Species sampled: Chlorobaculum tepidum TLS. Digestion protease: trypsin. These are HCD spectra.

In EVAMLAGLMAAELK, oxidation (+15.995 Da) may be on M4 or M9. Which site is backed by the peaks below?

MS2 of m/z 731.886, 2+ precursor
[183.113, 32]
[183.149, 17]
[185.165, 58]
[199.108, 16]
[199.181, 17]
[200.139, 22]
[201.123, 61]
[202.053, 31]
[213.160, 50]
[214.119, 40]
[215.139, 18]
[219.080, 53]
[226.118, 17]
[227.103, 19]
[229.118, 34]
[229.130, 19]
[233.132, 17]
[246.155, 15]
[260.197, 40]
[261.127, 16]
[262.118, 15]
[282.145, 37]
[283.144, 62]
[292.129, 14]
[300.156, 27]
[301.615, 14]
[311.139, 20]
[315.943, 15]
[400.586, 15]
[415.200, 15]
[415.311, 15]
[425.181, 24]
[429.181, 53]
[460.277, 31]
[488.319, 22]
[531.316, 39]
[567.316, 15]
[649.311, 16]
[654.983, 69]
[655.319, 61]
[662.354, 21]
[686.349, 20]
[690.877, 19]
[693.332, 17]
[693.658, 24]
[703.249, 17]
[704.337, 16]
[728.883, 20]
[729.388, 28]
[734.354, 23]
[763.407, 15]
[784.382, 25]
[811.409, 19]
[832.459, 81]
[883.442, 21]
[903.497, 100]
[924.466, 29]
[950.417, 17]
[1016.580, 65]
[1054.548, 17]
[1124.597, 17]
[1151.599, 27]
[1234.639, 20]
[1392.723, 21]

Modification at M4 explains y(8) at 832.459, y(9) at 903.497 and y(10) at 1016.580; modification at M9 does not. The modification is on M4: EVAM[+15.9949]LAGLMAAELK.

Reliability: 99%
Labelled peaks: 903.50 -> y(9), 832.46 -> y(8), 1016.58 -> y(10), 201.12 -> a(2), 429.18 -> b(4)-H2O, 260.20 -> y(2), 531.32 -> y(5), 282.15 -> b(3)-H2O, 229.12 -> b(2), 460.28 -> y(4), 300.16 -> b(3), 662.35 -> y(6), 567.32 -> b(6)-CH4SO